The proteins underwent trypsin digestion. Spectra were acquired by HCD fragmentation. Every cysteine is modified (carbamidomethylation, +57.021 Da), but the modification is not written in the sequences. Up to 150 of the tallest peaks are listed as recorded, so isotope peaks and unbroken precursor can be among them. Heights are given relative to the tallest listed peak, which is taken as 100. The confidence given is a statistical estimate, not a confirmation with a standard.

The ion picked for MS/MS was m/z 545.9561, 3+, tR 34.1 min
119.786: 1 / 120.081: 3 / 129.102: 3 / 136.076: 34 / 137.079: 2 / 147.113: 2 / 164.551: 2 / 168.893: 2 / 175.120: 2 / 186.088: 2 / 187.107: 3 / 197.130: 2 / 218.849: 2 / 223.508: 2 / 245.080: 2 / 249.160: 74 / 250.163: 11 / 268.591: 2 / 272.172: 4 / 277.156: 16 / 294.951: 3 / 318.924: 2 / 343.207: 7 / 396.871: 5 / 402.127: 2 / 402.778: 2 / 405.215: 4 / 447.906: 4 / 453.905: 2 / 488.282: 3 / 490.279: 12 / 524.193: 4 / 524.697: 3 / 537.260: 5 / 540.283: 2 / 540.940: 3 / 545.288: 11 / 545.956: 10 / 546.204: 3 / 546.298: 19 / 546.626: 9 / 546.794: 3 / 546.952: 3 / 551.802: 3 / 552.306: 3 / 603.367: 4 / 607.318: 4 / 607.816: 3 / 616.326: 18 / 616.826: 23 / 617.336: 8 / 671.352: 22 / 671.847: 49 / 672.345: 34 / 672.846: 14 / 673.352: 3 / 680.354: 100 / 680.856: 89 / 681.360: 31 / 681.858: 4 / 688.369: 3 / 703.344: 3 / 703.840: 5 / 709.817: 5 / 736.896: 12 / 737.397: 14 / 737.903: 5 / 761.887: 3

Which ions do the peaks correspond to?
120.081 [F immonium] | 136.076 [Y immonium] | 137.079 [Y immonium 13C] | 175.120 [y1] | 249.160 [a2] | 250.163 [a2 13C] | 272.172 [y2] | 277.156 [b2] | 343.207 [y3] | 405.215 [b3] | 453.905 [y11 3+] | 490.279 [y4] | 540.283 [precursor-NH3 3+] | 545.956 [precursor 3+] | 551.802 [y9 2+] | 552.306 [y9 2+ 13C] | 603.367 [y5] | 607.318 [y10-H2O 2+] | 607.816 [y10-H2O 2+ 13C] | 616.326 [y10 2+] | 616.826 [y10 2+ 13C] | 671.352 [y11-H2O 2+] | 671.847 [y11-NH3 2+] | 672.345 [y11-NH3 2+ 13C] | 672.846 [y11-NH3 2+ 13C2] | 673.352 [y11-NH3 2+ 13C3] | 680.354 [y11 2+] | 680.856 [y11 2+ 13C] | 681.360 [y11 2+ 13C2] | 681.858 [y11 2+ 13C3] | 736.896 [y12 2+] | 737.397 [y12 2+ 13C] | 737.903 [y12 2+ 13C2]

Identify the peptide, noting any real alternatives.
YIQEQNEKIFAPR (99%)